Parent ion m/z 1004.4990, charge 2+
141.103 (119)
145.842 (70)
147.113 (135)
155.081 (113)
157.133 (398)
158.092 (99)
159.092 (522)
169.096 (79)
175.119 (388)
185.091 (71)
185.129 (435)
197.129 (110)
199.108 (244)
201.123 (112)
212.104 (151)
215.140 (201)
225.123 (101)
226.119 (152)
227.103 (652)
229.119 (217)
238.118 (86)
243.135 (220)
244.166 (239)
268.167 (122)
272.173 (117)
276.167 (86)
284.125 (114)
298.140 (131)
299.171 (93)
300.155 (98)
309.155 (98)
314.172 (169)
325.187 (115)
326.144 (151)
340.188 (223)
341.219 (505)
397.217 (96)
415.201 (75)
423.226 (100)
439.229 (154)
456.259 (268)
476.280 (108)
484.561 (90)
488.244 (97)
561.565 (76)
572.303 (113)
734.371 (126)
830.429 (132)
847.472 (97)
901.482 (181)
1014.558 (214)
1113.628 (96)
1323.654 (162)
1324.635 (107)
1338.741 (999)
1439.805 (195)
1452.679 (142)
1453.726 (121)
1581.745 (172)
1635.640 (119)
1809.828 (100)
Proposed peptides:
#1 ALEIEEYQNAIEETVTR, probability 0.99
Modified residues: none
Monoisotopic mass: 2006.9797 Da
Mass error: +1.9 ppm
Matched intensity: 23%
Protein: Uncharacterized protein (CHLRE_12g531800v5, A8IVW2)
Residues: 79-95
Organism: Chlamydomonas reinhardtii
Termini: one end was not made by the enzyme
Interpreted peaks: a2 157.13 | y1-NH3 158.09 | y1 175.12 | b2 185.13 | y2 276.17 | internal NAI 299.17 | b3 314.17 | y4 476.28 | y6 734.37 | y7-NH3 830.43 | y11 1323.65 | y12 1452.68 | y13 1581.75

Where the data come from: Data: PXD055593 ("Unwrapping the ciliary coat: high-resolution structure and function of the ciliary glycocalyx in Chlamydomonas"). Species: Chlamydomonas reinhardtii. Sample conditions: strain: M32; genotype: wild type; material: isolated cilia. The proteins underwent trypsin digestion. Data were collected with HCD fragmentation on Q Exactive HF.